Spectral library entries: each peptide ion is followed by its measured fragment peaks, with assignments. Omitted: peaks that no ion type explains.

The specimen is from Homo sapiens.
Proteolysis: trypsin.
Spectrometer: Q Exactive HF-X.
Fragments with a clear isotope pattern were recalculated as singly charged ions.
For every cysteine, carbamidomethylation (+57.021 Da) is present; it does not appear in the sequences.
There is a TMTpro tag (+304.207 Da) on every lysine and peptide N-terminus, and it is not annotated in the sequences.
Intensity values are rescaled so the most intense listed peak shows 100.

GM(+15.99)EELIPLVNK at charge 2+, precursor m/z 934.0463
• 305.214 → 42 tag ion
• 362.236 → 8 b1
• 451.321 → 58 y1
• 565.364 → 27 y2
• 574.316 → 6 b3-CH4SO
• 664.433 → 14 y3
• 703.359 → 20 b4-CH4SO
• 767.357 → 13 b4
• 816.443 → 44 b5-CH4SO
• 857.546 → 6 y5-NH3
• 874.570 → 100 y5
• 880.443 → 30 b5
• 929.528 → 48 b6-CH4SO
• 987.652 → 8 y6
• 993.526 → 28 b6
Posterior probability: 0.99

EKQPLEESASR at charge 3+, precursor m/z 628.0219
• 112.087 → 8 immonium R-NH3
• 158.093 → 15 y1-NH3
• 175.119 → 41 y1
• 245.124 → 9 y2-NH3
• 262.151 → 5 y2
• 305.214 → 23 tag ion
• 333.188 → 6 y3
• 340.187 → 7 int. PLE
• 406.263 → 7 a1
• 420.220 → 39 y4
• 434.257 → 15 b1
• 549.263 → 34 y5
• 678.306 → 13 y6
• 775.440 → 5 b8(2+)
• 791.388 → 5 y7
• 866.558 → 11 b2
• 888.443 → 66 y8
• 966.624 → 13 a3
• 994.619 → 41 b3
• 999.476 → 9 y9-NH3
• 1016.502 → 15 y9
• 1176.763 → 9 a5
• 1204.757 → 9 b5
• 1333.799 → 11 b6
• 1448.803 → 12 y10
• 1462.841 → 11 b7
• 1882.054 → 100 precursor
Posterior probability: 0.99

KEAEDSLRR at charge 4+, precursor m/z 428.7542
• 112.087 → 16 immonium R-NH3
• 157.109 → 6 y1-H2O
• 158.093 → 6 y1-NH3
• 175.119 → 77 y1
• 305.214 → 15 tag ion
• 314.194 → 8 y2-NH3
• 357.225 → 4 int. SLR
• 514.311 → 14 y4-NH3
• 531.336 → 100 y4
• 533.823 → 6 b4(2+)
• 629.336 → 8 y5-NH3
• 646.363 → 24 y5
• 737.516 → 11 b1
• 758.379 → 6 y6-NH3
• 829.417 → 8 y7-NH3
• 846.442 → 14 y7
• 866.560 → 13 b2
• 937.597 → 8 b3
• 958.459 → 12 y8-NH3
• 1181.668 → 10 b5
Posterior probability: 0.99

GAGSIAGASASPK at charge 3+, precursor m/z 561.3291
• 141.066 → 2 int. AS-H2O
• 157.097 → 4 int. SP-CO
• 159.077 → 10 int. AS
• 167.082 → 2 int. SP-H2O
• 185.092 → 2 int. SP
• 198.088 → 12 int. AGS-H2O
• 200.103 → 2 int. AGA
• 216.098 → 3 int. AGS
• 228.098 → 1 int. SAS-H2O
• 242.150 → 2 int. IAG
• 246.109 → 3 int. SAS
• 287.135 → 2 int. AGAS
• 305.214 → 10 tag ion
• 309.200 → 2 y3-H2O(2+)
• 362.235 → 3 b1
• 433.274 → 5 b2
• 451.321 → 46 y1
• 490.295 → 8 b3
• 548.374 → 100 y2
• 549.333 → 8 a4
• 559.317 → 34 b4-H2O
• 577.328 → 83 b4
• 617.396 → 3 y3-H2O
• 635.406 → 22 y3
• 662.417 → 15 a5
• 672.401 → 30 b5-H2O
• 688.433 → 4 y4-H2O
• 690.412 → 71 b5
• 706.444 → 5 y4
• 761.449 → 54 b6
• 793.474 → 4 y5
• 818.470 → 31 b7
• 861.514 → 3 a8
• 889.507 → 6 b8
• 958.527 → 3 b9-H2O
• 976.542 → 2 b9
Posterior probability: 0.99